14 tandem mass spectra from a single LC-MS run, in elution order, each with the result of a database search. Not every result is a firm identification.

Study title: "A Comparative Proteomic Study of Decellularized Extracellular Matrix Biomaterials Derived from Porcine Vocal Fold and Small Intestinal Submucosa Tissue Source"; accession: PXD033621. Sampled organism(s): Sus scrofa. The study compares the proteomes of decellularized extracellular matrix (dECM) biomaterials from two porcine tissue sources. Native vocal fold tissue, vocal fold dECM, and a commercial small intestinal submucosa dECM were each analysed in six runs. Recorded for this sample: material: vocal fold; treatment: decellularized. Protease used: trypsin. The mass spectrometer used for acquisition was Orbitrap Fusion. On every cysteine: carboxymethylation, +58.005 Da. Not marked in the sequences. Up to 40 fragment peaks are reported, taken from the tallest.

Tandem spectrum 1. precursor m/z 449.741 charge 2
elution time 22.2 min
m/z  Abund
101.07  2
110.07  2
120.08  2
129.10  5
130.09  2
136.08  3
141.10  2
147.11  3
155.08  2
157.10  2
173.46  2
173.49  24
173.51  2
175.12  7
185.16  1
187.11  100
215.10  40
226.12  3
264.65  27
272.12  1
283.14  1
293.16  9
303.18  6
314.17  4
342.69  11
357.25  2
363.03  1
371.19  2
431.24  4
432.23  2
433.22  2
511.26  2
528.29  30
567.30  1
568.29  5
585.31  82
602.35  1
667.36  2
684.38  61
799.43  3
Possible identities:
* DVVTHATR [moderate, 80%]
* other [very low, 20%]
Labelled peaks:
  110.07 imm(H)
  175.12 y1
  187.11 a2
  215.10 b2
  293.16 y5++
  314.17 b3
  342.69 y6++
  567.30 y5-H2O
  568.29 y5-NH3
  585.31 y5
  667.36 y6-NH3
  684.38 y6

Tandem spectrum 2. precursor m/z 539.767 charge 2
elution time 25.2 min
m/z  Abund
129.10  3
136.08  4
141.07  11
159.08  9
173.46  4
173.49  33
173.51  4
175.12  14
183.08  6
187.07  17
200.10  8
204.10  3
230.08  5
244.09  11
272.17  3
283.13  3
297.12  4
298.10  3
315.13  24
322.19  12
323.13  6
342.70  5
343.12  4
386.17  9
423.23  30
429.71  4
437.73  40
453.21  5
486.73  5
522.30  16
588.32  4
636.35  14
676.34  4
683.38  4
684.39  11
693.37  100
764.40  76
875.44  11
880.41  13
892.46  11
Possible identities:
* ADQAGNVTFR [very high, 99%]
Modifications: none
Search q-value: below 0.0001
Labelled peaks:
  159.08 a2
  175.12 y1
  187.07 b2
  200.10 int(QA)
  244.09 int(DQ)
  297.12 b3-H2O
  298.10 b3-NH3
  315.13 b3
  322.19 y2
  386.17 b4
  423.23 y3
  437.73 y8-H2O++
  522.30 y4
  636.35 y5
  676.34 y6-NH3
  693.37 y6
  764.40 y7
  875.44 y8-NH3
  892.46 y8

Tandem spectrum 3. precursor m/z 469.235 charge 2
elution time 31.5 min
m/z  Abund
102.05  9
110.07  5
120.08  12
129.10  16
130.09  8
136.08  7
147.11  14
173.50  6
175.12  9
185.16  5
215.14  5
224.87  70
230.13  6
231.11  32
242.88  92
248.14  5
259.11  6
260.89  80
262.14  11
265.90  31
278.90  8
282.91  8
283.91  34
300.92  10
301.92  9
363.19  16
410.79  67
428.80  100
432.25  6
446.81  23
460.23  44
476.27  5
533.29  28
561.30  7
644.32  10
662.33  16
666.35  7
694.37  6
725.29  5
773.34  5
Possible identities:
* QFEGLTDK [very high, 99%]
Modifications: none
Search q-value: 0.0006
Species: Sus scrofa
Labelled peaks:
  102.05 imm(E)
  120.08 imm(F)
  129.10 y1-H2O
  130.09 y1-NH3
  147.11 y1
  230.13 y4-NH3++
  248.14 a2
  259.11 b2-NH3
  262.14 y2
  363.19 y3
  460.23 prec-H2O++
  476.27 y4
  533.29 y5
  644.32 y6-H2O
  662.33 y6
  773.34 b7-H2O

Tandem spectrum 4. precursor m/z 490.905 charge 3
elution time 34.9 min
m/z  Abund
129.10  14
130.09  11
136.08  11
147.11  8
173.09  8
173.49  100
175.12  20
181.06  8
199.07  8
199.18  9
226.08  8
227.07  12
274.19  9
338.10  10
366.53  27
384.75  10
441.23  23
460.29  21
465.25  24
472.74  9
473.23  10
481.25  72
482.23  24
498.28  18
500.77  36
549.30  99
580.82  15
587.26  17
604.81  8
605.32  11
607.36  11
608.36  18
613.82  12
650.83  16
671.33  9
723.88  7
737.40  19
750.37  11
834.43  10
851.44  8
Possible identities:
* EDEPACGRPLGIR [very high, 99%]
Modifications: only the fixed ones
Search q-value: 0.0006
Labelled peaks:
  175.12 y1
  227.07 b2-H2O
  366.53 y10+++
  384.75 y7++
  465.25 y8++
  500.77 y9++
  549.30 y10++
  604.81 y11-H2O++
  605.32 y11-H2O++ 13C
  613.82 y11++
  671.33 y12++

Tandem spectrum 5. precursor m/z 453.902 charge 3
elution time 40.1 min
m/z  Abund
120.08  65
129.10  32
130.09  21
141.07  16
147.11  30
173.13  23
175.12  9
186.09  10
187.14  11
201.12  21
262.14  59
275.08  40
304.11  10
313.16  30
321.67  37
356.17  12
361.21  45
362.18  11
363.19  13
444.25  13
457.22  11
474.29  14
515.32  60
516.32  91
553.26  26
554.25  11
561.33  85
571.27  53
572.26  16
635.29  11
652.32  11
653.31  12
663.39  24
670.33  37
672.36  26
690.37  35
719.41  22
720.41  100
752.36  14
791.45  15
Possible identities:
* FAHTNVESLVDK [very high, 99%]
Modifications: none
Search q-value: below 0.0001
Labelled peaks:
  120.08 imm(F)
  129.10 y1-H2O
  130.09 y1-NH3
  147.11 y1
  173.13 int(SL-CO)
  201.12 int(SL)
  262.14 y2
  356.17 b3
  361.21 y3
  457.22 b4
  474.29 y4
  553.26 b5-H2O
  561.33 y5
  571.27 b5
  652.32 b6-H2O
  653.31 b6-NH3
  670.33 b6
  672.36 y6-H2O
  690.37 y6

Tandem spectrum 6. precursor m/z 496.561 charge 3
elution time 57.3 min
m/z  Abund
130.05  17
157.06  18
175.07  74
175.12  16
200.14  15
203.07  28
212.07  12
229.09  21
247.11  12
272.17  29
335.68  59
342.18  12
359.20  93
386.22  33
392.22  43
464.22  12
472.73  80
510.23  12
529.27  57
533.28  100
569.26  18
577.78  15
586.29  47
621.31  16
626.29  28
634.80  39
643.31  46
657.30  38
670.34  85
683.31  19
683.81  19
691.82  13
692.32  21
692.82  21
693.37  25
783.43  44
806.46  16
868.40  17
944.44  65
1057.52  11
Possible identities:
* DSNNLCLHFNPR [very high, 99%]
Modifications: only the fixed ones
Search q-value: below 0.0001
Labelled peaks:
  175.07 a2
  175.12 y1
  203.07 b2
  229.09 int(NN)
  272.17 y2
  335.68 y5++
  342.18 int(NNL)
  386.22 y3
  392.22 y6++
  464.22 y7-NH3++
  472.73 y7++
  529.27 y8++
  533.28 y4
  577.78 y9-NH3++
  586.29 y9++
  634.80 y10-NH3++
  643.31 y10++
  670.34 y5
  783.43 y6
  944.44 y7
  1057.52 y8

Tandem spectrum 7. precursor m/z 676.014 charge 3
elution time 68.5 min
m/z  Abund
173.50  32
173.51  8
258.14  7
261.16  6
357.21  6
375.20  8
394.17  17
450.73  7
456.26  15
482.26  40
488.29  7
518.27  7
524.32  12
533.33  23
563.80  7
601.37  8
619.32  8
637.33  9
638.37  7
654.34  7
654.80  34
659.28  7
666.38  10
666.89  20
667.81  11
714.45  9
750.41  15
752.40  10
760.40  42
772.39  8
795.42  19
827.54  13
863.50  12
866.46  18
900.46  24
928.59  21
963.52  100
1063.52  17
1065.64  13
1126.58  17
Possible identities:
* LKDPGNFQYPAETALAYK [high, 90%]
Modifications: none
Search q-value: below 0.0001
Labelled peaks:
  357.21 b3
  450.73 b8++
  482.26 y9++
  563.80 y10++
  666.38 y6
  795.42 y7
  866.46 y8
  900.46 b8
  963.52 y9
  1063.52 b9
  1126.58 y10

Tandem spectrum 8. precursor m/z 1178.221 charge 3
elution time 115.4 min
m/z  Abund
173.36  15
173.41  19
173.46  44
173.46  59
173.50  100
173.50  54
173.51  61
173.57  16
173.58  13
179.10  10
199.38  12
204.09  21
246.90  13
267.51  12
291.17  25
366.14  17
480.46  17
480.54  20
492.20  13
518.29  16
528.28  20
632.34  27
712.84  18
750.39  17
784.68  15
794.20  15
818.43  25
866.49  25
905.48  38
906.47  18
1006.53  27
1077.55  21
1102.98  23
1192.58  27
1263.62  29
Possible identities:
* WLVEPQIDDPSSSLEEVTDEADATSSVNNLGSK [high, 90%]
Modifications: none
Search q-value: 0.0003
Labelled peaks:
  291.17 y3
  518.29 y5
  528.28 b4
  632.34 y6
  818.43 y8
  866.49 b7
  905.48 y9
  1006.53 y10
  1077.55 y11
  1192.58 y12
  1263.62 y13

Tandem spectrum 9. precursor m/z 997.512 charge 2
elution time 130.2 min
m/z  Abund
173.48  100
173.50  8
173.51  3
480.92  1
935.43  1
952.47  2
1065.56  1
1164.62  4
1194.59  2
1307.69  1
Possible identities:
* ALCLDLLELNTTNEVFK [high, 90%]
Modifications: only the fixed ones
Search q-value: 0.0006
Labelled peaks:
  935.43 y8-NH3
  952.47 y8
  1065.56 y9
  1194.59 y10
  1307.69 y11

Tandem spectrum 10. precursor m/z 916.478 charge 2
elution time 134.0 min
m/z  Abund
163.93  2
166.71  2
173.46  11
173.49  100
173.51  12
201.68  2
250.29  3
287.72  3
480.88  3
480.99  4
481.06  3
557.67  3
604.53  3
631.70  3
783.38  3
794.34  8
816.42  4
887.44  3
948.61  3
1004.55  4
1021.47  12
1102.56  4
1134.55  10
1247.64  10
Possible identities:
* VTPSTVLLQVLEDTCR [high, 90%]
Modifications: only the fixed ones
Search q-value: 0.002
Labelled peaks:
  794.34 y6
  816.42 y14++
  1021.47 y8
  1134.55 y9
  1247.64 y10

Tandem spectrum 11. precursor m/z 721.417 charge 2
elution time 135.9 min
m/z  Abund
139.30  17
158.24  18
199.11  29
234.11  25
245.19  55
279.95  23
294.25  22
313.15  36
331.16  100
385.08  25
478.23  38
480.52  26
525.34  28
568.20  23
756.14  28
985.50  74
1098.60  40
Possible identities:
* AASTINEVAQIVLL [high, 90%]
Modifications: none
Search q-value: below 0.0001
Labelled peaks:
  245.19 y2
  313.15 b4-H2O
  331.16 b4
  985.50 b10
  1098.60 b11

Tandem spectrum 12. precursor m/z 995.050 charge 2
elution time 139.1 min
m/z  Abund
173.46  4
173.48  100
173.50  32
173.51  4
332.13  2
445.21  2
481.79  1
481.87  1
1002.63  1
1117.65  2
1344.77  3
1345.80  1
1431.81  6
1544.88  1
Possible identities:
* IGCLLSGGLDSSLVAATLLK [high, 90%]
Modifications: only the fixed ones
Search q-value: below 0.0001
Labelled peaks:
  332.13 b3
  445.21 b4
  1002.63 y10
  1117.65 y11
  1344.77 y14
  1431.81 y15
  1544.88 y16

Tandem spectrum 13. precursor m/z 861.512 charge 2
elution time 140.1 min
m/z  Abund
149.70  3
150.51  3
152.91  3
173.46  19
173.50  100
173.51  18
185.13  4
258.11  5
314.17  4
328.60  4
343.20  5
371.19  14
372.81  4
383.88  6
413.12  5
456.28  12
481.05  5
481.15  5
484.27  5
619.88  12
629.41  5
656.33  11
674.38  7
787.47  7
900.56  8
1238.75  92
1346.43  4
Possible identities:
* IAEGIPQLLIVLTADR [high, 90%]
Modifications: none
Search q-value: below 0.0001
Labelled peaks:
  185.13 b2
  314.17 b3
  343.20 a4
  371.19 b4
  456.28 a5
  484.27 b5
  619.88 y11++
  674.38 y6
  787.47 y7
  900.56 y8
  1238.75 y11

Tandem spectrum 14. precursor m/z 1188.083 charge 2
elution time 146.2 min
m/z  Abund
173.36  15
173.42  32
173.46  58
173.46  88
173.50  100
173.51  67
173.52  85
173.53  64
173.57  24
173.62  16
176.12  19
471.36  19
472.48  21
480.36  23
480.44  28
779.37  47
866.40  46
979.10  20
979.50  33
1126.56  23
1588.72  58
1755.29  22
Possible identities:
* LFADAGLVCITSFISPYTQDR [high, 90%]
Modifications: only the fixed ones
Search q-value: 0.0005
Labelled peaks:
  779.37 y6
  866.40 y7
  979.50 y8
  1126.56 y9
  1588.72 y13